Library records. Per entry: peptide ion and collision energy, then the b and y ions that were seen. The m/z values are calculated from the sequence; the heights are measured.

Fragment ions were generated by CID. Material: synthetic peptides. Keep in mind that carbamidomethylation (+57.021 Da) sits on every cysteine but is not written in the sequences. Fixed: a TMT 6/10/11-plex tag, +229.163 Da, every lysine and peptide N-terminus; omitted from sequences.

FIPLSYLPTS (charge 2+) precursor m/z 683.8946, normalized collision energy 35
304.150 440 y3
417.234 80 y4
490.323 50 b2
667.330 10 y6
700.460 20 b4
787.492 20 b5
877.467 50 y8
950.555 130 b6
1063.639 999 b7

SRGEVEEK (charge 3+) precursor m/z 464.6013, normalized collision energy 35
237.155 154 b2^2
265.666 58 b3^2
317.202 58 b1
317.684 19 y3^2
330.187 672 b4^2
367.218 19 y4^2
376.276 692 y1
379.722 135 b5^2
431.740 115 y5^2
444.243 999 b6^2
505.318 807 y2
508.764 307 b7^2
530.325 58 b3
538.301 19 y7^2
634.361 519 y3
659.367 58 b4
733.429 211 y4
758.436 38 b5
862.472 19 y5
887.478 38 b6
919.493 77 y6
1016.521 19 b7

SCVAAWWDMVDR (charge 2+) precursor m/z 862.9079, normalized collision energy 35
317.202 59 b1
477.233 274 b2
520.255 960 y4
575.261 59 y9^2
576.301 235 b3
635.282 98 y5
647.338 392 b4
718.376 725 b5
821.361 255 y6
904.455 392 b6
1007.440 196 y7
1078.477 235 y8
1090.534 118 b7
1149.515 372 y9
1205.561 999 b8
1248.583 157 y10
1336.602 98 b9
1408.614 98 y11
1435.670 78 b10
1550.697 509 b11

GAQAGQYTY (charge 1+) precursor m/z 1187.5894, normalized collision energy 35
358.229 50 b2
486.287 360 b3
557.324 270 b4
614.346 220 b5
631.272 170 y5
742.405 969 b6
830.368 20 y7
901.405 10 y8
905.468 999 b7
1006.516 889 b8

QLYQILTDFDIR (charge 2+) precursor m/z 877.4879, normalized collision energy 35
288.203 719 y2
358.229 180 b1
403.230 10 y3
471.313 180 b2
550.298 350 y4
634.376 190 b3
665.325 50 y5
762.435 500 b4
766.373 90 y6
879.457 10 y7
988.603 220 b6
992.541 110 y8
1089.651 90 b7
1120.600 110 y9
1204.677 549 b8
1283.663 200 y10
1351.746 50 b9
1396.747 180 y11
1466.773 999 b10
1579.857 50 b11

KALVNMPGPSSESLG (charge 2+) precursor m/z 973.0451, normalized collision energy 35
587.428 80 b1
606.881 20 b7^2
635.391 60 b8^2
658.465 80 b2
676.315 60 y7
683.918 10 b9^2
727.434 130 b10^2
733.336 20 y8
770.950 50 b11^2
771.549 170 b3
830.389 689 y9
835.471 250 b12^2
870.618 420 b4
878.987 440 b13^2
935.529 310 b14^2
961.430 30 y10
984.661 350 b5
1075.472 40 y11
1115.701 999 b6
1174.541 10 y12
1212.754 20 b7
1269.775 120 b8
1453.860 10 b10